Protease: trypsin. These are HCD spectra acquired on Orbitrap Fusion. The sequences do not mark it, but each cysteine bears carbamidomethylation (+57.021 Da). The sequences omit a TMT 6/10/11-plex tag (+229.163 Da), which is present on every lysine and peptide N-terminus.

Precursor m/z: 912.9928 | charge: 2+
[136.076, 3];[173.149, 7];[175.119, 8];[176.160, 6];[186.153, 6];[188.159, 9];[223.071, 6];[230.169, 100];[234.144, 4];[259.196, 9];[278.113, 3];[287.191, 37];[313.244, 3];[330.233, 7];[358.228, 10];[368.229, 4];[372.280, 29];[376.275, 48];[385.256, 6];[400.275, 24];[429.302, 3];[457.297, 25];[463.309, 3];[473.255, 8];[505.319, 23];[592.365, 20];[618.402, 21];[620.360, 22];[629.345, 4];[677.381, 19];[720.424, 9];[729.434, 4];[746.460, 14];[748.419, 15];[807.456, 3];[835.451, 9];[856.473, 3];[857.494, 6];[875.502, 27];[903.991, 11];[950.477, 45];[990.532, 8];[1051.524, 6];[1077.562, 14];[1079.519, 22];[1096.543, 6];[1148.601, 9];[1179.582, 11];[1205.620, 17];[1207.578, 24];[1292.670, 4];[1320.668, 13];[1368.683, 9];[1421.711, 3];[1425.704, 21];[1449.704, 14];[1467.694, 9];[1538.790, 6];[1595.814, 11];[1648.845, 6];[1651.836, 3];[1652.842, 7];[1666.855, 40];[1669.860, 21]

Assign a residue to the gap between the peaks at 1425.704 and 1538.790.
gap=113.086; residue=leucine or isoleucine (L/I); residue mass=113.084

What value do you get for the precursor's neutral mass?
Take the m/z, subtract 1.00728, multiply what remains by 2, and you get 1823.971 Da.

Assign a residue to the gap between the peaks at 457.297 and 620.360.
The residue mass of tyrosine (Y) is 163.063, which matches the gap of 163.063.

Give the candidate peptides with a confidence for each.
GIGYGASDEQLEK (confidence 0.99)

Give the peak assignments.
y1 +K (376.275) | y2 +E (505.319) | y3 +L (618.402) | y4 +Q (746.460) | y5 +E (875.502) | y6 +D (990.532) | y7 +S (1077.562) | y8 +A (1148.601) | y9 +G (1205.620) | y10 +Y (1368.683) | y11 +G (1425.704) | y12 +I (1538.790) | b1 +G (287.191) | b2 +I (400.275) | b3 +G (457.297) | b4 +Y (620.360) | b5 +G (677.381) | b6 +A (748.419) | b7 +S (835.451) | b8 +D (950.477) | b9 +E (1079.519) | b10 +Q (1207.578) | b11 +L (1320.668) | b12 +E (1449.704) | y4-NH3 (729.434) | y5-H2O (857.494) | a1 (259.196) | a2 (372.280) | a3 (429.302) | a4 (592.365) | a6 (720.424) | a7 (807.456) | a9 (1051.524) | a10 (1179.582) | a11 (1292.670) | a12 (1421.711) | parent-H2O++ (903.991) | internal-GYG (278.113) | imm(Y) (136.076) | intact tag (230.169)

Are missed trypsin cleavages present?
No missed cleavages.

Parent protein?
Tetraspanin-2A (Tsp2A, O46101), residues 2 to 14.

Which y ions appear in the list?
y1, y2, y3, y4, y5, y6, y7, y8, y9, y10, y11 and y12.